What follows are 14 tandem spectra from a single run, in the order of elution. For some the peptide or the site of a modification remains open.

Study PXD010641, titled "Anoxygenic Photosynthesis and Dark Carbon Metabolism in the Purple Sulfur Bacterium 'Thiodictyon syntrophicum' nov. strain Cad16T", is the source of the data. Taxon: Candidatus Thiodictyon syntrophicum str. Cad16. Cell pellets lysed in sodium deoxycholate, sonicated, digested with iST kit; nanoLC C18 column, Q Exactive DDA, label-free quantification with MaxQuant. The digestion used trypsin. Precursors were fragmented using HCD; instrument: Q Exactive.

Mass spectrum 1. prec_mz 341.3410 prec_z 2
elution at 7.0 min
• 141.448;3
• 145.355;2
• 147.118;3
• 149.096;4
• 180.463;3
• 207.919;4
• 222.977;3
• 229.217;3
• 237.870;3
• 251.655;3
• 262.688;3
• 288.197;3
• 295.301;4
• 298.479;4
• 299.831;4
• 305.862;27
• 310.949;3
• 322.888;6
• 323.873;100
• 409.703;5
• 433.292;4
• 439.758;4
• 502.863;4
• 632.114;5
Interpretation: not identified

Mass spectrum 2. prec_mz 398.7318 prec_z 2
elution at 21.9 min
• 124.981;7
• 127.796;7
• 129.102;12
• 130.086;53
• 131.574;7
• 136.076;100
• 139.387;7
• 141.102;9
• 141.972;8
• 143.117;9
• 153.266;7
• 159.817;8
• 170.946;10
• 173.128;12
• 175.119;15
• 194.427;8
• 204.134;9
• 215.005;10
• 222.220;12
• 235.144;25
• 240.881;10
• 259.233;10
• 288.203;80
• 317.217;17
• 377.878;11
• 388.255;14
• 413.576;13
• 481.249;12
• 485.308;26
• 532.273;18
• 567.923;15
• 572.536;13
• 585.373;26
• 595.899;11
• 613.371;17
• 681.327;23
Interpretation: no peptide assigned

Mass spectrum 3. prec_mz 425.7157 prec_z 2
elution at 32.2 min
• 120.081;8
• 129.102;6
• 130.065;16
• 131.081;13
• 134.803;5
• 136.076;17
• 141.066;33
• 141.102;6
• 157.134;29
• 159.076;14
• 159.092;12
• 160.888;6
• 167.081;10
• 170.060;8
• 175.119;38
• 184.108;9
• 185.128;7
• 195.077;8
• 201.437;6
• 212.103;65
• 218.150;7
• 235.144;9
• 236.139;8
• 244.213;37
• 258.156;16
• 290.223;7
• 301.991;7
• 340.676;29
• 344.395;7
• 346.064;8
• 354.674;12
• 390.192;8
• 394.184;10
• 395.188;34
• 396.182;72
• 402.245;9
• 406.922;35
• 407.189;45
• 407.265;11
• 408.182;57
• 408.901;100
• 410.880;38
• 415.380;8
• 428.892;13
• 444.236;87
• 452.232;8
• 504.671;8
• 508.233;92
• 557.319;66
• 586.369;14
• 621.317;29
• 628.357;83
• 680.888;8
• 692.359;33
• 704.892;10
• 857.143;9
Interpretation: GTALWM[+15.9949]R [favoured, 75%]
Peak annotations: 131.081: a2 | 141.066: b2-H2O | 159.076: b2 | 159.092: immonium W | 175.119: y1 | 212.103: b3-H2O | 258.156: y2-CH4SO | 444.236: y3-CH4SO | 508.233: y3 | 557.319: y4-CH4SO | 621.317: y4 | 628.357: y5-CH4SO | 692.359: y5

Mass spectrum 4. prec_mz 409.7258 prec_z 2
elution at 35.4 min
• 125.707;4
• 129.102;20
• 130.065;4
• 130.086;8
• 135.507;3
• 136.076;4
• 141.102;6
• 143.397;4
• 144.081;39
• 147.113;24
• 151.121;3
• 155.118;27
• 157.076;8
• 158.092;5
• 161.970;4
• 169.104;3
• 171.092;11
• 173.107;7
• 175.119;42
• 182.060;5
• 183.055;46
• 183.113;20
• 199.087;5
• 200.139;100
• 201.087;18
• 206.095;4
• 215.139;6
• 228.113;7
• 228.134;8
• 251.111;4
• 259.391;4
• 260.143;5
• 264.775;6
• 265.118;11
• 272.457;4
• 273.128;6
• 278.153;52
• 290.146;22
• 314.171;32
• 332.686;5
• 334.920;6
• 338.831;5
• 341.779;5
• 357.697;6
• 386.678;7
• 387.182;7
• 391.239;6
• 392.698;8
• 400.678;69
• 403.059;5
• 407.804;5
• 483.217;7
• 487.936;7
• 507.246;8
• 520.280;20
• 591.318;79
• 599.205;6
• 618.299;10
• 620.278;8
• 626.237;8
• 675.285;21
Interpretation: NIAEIMK [probable, 85%]
Mods: none
Molecular formula: C35H63N9O11S
Bonds covered: 5 of 6
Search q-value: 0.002
Residues whose order the peaks leave open: N1-I2
Peak annotations: 129.102: y1-H2O | 130.086: y1-NH3 | 147.113: y1 | 200.139: a2 | 228.134: b2 | 260.143: y2-H2O | 278.153: y2 | 314.171: internal-IAE | 391.239: y3 | 520.280: y4 | 591.318: y5

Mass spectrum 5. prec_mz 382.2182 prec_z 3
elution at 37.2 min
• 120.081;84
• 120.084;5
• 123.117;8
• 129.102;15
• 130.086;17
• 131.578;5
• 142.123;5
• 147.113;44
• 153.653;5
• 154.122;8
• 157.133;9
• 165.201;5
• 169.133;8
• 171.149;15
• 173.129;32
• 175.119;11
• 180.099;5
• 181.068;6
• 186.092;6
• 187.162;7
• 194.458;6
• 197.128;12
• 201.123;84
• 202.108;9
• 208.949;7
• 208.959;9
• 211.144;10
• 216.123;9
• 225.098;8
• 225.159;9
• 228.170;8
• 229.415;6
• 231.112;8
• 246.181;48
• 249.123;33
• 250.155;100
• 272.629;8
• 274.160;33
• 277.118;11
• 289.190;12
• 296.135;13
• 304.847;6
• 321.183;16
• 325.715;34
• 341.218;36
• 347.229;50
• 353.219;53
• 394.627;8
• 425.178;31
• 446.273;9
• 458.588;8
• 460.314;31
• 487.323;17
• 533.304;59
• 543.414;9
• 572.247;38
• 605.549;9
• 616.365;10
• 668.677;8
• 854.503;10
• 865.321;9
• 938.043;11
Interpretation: ASHEFIITVK [secure, 99%]
Mods: none
Molecular formula: C53H85N13O15
Bonds covered: 7 of 9
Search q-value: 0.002
Residues whose order the peaks leave open: A1-H3
Peak annotations: 120.081: immonium F | 129.102: y1-H2O | 130.086: y1-NH3 | 147.113: y1 | 228.170: y2-H2O | 246.181: y2 | 296.135: b3 | 347.229: y3 | 425.178: b4 | 460.314: y4 | 572.247: b5

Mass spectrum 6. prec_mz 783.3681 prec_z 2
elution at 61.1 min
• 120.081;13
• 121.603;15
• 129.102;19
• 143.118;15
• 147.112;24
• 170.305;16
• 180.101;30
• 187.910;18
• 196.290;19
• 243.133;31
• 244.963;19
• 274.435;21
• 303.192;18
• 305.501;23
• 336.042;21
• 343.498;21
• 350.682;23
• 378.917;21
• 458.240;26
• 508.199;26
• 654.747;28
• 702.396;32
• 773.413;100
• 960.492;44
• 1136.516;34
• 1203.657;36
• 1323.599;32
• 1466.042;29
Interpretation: IEM[+15.9949]DTEELEEALK [favoured, 75%]
Peak annotations: 129.102: y1-H2O | 147.112: y1 | 243.133: b2 | 702.396: y6 | 960.492: y8 | 1323.599: y11

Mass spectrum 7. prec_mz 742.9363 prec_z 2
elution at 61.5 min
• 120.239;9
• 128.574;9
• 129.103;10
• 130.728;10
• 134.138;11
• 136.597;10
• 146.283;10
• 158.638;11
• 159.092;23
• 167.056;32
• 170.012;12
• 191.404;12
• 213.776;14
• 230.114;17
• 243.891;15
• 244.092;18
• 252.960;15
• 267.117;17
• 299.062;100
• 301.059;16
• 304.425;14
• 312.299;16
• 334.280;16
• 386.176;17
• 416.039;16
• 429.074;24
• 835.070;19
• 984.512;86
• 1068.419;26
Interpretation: none found

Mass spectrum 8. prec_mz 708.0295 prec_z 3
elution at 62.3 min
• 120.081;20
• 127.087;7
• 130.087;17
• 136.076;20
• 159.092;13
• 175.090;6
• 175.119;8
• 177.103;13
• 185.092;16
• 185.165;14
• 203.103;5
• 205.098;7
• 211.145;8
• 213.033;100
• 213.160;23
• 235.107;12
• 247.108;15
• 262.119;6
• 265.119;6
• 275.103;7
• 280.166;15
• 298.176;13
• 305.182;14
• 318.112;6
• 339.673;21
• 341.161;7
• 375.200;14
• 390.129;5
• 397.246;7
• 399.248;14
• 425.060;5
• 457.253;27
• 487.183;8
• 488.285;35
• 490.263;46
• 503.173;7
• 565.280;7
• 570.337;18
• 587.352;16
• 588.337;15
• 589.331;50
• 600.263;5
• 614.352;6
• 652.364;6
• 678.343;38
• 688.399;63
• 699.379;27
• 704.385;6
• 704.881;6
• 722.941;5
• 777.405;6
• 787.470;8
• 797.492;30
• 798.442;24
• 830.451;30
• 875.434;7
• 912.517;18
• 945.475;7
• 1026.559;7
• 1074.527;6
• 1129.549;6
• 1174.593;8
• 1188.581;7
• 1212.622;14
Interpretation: TTPSIVAYTGDNDVVVGQSAK [probable, 90%]
Mods: none
Molecular formula: C91H148N24O34
Bonds covered: 7 of 20
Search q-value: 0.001
Residues whose order the peaks leave open: P3-T9, G10-D13, G17-Q18, S19-K21
Peak annotations: 130.087: y1-NH3 | 136.076: immonium Y | 185.092: b2-H2O | 203.103: b2 | 280.166: internal-PSI-H2O | 298.176: internal-PSI | 305.182: y3 | 397.246: internal-PSIV | 490.263: y5 | 589.331: y6 | 652.364: b7-H2O | 688.399: y7 | 787.470: y8 | 1188.581: y12

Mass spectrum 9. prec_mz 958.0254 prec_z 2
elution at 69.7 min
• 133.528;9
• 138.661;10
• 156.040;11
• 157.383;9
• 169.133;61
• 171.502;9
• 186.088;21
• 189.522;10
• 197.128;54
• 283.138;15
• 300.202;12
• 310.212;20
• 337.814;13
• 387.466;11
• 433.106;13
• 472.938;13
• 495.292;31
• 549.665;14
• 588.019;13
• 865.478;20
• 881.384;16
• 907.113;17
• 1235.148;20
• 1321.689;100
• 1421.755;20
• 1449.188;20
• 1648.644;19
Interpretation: GQPVLVGTASIETSELVSK [uncertain, 60%]
Peak annotations: 186.088: b2 | 283.138: b3 | 310.212: internal-PVL | 495.292: b5 | 865.478: y17^2 | 1321.689: y13

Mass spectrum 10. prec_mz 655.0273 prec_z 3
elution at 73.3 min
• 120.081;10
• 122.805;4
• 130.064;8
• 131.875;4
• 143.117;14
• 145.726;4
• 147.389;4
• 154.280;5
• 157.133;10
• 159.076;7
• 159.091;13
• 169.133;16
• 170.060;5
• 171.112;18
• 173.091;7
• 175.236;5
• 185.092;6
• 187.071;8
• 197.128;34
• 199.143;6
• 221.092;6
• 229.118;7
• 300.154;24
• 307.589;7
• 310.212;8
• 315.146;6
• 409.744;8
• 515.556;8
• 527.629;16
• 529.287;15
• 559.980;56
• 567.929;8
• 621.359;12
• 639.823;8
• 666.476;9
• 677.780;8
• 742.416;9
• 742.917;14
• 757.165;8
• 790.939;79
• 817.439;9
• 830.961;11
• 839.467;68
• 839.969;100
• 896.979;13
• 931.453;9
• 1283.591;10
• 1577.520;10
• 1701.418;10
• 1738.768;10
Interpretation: VADPPVVLDLSSLDRPNR [probable, 90%]
Mods: none
Molecular formula: C85H143N25O28
Bonds covered: 5 of 17
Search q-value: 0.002
Residues whose order the peaks leave open: V1-A2, V6-D9, L10-R18
Peak annotations: 143.117: a2 | 171.112: b2 | 529.287: y9^2 | 559.980: y15^3 | 621.359: internal-PPVVLD | 742.416: y13^2 | 742.917: y13^2+i | 790.939: y14^2 | 839.467: y15^2 | 839.969: y15^2+i | 896.979: y16^2

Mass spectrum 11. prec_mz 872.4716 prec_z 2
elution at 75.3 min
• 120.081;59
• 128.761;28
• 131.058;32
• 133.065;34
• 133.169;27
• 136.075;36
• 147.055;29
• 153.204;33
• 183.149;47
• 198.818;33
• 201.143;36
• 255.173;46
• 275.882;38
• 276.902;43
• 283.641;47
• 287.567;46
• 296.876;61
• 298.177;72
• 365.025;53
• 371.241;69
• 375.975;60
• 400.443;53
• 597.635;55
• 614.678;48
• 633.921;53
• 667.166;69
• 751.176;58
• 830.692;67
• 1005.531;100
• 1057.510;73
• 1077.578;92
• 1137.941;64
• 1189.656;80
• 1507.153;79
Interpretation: no peptide assigned

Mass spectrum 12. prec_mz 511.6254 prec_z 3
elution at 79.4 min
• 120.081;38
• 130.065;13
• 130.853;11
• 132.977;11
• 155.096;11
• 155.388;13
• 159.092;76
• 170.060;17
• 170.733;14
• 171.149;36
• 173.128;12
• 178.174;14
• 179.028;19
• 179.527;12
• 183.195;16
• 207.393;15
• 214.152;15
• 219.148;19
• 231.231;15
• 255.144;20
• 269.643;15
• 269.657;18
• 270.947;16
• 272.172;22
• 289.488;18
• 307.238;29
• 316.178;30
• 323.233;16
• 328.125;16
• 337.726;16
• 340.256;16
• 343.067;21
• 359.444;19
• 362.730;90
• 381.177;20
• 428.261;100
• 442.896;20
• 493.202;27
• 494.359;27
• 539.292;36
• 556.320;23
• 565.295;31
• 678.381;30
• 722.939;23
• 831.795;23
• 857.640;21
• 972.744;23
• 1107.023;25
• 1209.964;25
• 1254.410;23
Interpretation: LPPGEALLWQGVPR [probable, 90%]
Mods: none
Molecular formula: C72H113N19O18
Bonds covered: 5 of 13
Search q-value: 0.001
Residues whose order the peaks leave open: L1-A6, L8-W9, G11-V12, P13-R14
Peak annotations: 159.092: immonium W | 255.144: y2-NH3 | 272.172: y2 | 381.177: internal-PPGE | 428.261: y4 | 539.292: y5-NH3 | 556.320: y5 | 565.295: b6 | 678.381: b7

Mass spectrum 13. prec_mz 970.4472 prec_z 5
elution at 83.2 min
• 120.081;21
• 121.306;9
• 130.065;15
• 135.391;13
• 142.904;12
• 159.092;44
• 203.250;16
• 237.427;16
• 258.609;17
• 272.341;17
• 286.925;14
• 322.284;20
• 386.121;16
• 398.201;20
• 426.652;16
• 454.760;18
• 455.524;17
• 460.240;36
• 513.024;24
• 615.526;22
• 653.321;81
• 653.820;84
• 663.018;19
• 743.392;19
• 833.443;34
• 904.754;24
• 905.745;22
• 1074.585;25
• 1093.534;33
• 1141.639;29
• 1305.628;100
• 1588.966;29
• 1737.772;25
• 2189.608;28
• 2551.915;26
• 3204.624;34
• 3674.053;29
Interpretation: no reliable match

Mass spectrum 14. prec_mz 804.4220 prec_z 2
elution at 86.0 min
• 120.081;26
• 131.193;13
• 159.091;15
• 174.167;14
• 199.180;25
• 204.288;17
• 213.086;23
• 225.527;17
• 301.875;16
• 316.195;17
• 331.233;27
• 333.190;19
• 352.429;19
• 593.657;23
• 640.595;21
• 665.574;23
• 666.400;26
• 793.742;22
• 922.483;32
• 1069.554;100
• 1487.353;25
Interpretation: LGPDGVFYAEEVLAK [uncertain, 60%]
Peak annotations: 120.081: immonium F | 331.233: y3 | 922.483: y8 | 1069.554: y9